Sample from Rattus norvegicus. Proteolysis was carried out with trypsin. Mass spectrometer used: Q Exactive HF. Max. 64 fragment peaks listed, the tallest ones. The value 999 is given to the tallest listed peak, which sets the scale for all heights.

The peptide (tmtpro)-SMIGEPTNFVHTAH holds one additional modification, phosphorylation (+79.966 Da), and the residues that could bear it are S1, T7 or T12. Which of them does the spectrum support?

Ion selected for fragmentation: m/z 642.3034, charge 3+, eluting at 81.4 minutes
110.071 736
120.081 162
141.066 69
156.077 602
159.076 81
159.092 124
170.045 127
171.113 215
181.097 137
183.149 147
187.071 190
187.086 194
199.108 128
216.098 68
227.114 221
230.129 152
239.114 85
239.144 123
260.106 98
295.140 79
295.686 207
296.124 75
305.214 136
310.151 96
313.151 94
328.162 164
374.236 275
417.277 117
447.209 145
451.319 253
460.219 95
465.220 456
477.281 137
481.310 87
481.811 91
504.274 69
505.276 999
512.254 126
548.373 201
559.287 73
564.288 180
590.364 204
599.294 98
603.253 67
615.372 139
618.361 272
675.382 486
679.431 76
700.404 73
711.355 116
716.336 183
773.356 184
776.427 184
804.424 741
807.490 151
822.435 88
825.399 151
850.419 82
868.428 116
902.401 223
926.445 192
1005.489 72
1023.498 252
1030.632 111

The modified site is S1, giving (tmtpro)-S(ph)MIGEPTNFVHTAH. With the modification on S1 there is a fit to b5 at 902.401, y8 at 926.445 and y9 at 1023.498; with it on T7 there is not. The ion evidence from y4 at 465.220, b5 at 902.401 and y9 at 1023.498 matches a modified S1 and not a modification on T12.

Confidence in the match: 99%
Ion assignments:
156.077,y1
227.114,y2
328.162,y3
465.220,y4
564.288,y5
711.355,y6
825.399,y7
926.445,y8
1023.498,y9
512.254,y9²⁺
603.253,b2
716.336,b3
773.356,b4
902.401,b5
310.151,y3-H2O
447.209,y4-H2O
1005.489,y9-H2O
505.276,b2-H3PO4
618.361,b3-H3PO4
675.382,b4-H3PO4
804.424,b5-H3PO4
159.076,internal GE-CO
171.113,internal IG
181.097,internal PT-H2O
187.071,internal GE
199.108,internal PT
216.098,internal TN
239.114,internal HT
295.140,internal PTN-H2O
313.151,internal PTN
460.219,internal PTNF
559.287,internal PTNFV
110.071,imm(H)
120.081,imm(F)
305.214,whole tag